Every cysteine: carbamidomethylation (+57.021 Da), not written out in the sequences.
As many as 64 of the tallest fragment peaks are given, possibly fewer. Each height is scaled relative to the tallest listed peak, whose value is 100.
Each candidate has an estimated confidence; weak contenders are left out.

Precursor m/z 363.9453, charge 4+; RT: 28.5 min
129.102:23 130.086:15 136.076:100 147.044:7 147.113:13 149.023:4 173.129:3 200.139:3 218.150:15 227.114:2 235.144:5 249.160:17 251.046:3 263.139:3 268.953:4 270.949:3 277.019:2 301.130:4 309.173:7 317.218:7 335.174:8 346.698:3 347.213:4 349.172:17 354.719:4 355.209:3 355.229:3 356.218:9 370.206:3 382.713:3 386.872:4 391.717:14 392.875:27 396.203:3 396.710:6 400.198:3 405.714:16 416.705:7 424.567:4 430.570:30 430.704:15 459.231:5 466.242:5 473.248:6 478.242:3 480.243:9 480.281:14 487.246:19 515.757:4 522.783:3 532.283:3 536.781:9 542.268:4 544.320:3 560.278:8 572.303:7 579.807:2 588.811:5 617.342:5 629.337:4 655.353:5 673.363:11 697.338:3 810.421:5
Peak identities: y1-H2O at 129.102; y1-NH3 at 130.086; imm Y at 136.076; y1 at 147.113; y2-H2O at 200.139; y2 at 218.150; int. YV-CO at 235.144; a2 at 249.160; int. YV at 263.139; int. HY at 301.130; y5^2+ at 309.173; y3 at 317.218; y11^3+ at 392.875; int. HYV at 400.198; y12^3+ at 430.570; b9-H2O^2+ at 478.242; y4 at 480.281; b9^2+ at 487.246; y10-NH3^2+ at 536.781; y11-H2O^2+ at 579.807; y11^2+ at 588.811; y5 at 617.342
Interpretation: YLSRSGATHYVAK (confident, 99%)
Calculated monoisotopic mass: 1451.7521 Da | Precursor mass error: -0.0 ppm | Intensity explained: 58% | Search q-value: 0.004 | Measured neutral mass: 1451.752 Da

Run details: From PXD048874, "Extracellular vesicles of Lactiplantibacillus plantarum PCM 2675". Experimental condition: organism: Lactiplantibacillus plantarum; strain: PCM 2675; material: extracellular vesicles; medium: MRS agar. Protease for the digest: trypsin. Which instrument? Q Exactive HF.